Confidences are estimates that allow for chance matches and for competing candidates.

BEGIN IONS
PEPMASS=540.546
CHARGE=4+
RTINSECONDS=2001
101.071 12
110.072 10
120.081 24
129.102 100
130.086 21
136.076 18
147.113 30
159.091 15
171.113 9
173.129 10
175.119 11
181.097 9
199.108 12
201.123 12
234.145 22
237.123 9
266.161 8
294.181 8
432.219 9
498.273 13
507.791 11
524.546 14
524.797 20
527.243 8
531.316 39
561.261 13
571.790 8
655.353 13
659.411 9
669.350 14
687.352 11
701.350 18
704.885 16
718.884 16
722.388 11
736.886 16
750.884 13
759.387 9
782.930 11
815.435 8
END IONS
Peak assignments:
147.11: y1 +K
234.15: y2 +S
531.32: y5 +PTV
266.16: y5 2+
659.41: y6 +K
498.27: b10 2+
571.79: b11 2+ +M(ox)
701.35: b14 2+ +TSA
750.88: b15 2+ +V
129.10: y1-H2O
130.09: y1-NH3
524.55: prec-CH4SO 4+
524.80: prec-CH4SO 4+ 13C
Top candidate: RGPSATTRPAM(ox)TSAVKPTVSK
Probability correct: 90%
Alternatives: none found
Modified residues: oxidation on M11; Formula: C90H159N29O30S; Calculated monoisotopic mass: 2158.1528 Da; Intensity explained: 49%; Backbone bonds with an ion: 7 of 20; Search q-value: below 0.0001; Measured neutral mass: 2158.155 Da; Order not fixed by the main ion series: R1-A10, T12-A14, P17-V19

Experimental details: The specimen is from Drosophila melanogaster. Proteolysis: trypsin. Which instrument and fragmentation? Q Exactive and HCD.